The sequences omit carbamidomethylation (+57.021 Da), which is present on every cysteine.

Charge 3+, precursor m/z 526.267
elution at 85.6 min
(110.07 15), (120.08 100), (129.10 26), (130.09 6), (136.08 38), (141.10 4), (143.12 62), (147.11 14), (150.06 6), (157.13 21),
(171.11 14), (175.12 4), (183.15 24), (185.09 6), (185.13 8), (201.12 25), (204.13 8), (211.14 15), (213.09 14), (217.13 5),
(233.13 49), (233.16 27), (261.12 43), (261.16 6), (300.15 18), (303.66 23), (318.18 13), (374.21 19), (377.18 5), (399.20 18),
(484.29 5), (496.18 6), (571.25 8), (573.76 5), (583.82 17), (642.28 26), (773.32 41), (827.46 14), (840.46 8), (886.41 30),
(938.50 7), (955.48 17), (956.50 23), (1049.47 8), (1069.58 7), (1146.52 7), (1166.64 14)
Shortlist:
1. GLFIPYIMAGDHDK (prob. 99%)
Chemical formula: C73H109N17O20S
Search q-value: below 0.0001
Taxon: Streptococcus mutans
Neutral mass: 1575.779 Da
What each peak is:
147.11	y(1)
399.20	y(3)
571.25	y(5)
642.28	y(6)
773.32	y(7)
886.41	y(8)
1049.47	y(9)
1146.52	y(10)
573.76	y(10)++
171.11	b(2)
318.18	b(3)
129.10	y(1)-H2O
130.09	y(1)-NH3
143.12	a(2)
183.15	internal IP-CO
211.14	internal IP
233.13	internal PY-CO
261.12	internal PY
374.21	internal IPY
110.07	imm(H)
120.08	imm(F)
136.08	imm(Y)
Another precursor seems to contribute: LADIPLETLEHLSK (3+, m/z 526.96): b(2) 185.13, b(3) 300.15, y(4) 484.29, y(7) 827.46, y(8) 956.50, y(10) 1166.64

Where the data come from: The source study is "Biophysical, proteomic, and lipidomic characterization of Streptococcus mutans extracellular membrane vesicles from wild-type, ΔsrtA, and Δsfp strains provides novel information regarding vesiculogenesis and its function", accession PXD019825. In terms of species, the sample is from Streptococcus mutans serotype C. The sample: material: cytoplasmic membrane; medium: Terleckyj defined medium; genotype: wild type. Peptides were generated by digestion with trypsin. Source instrument: Q Exactive HF.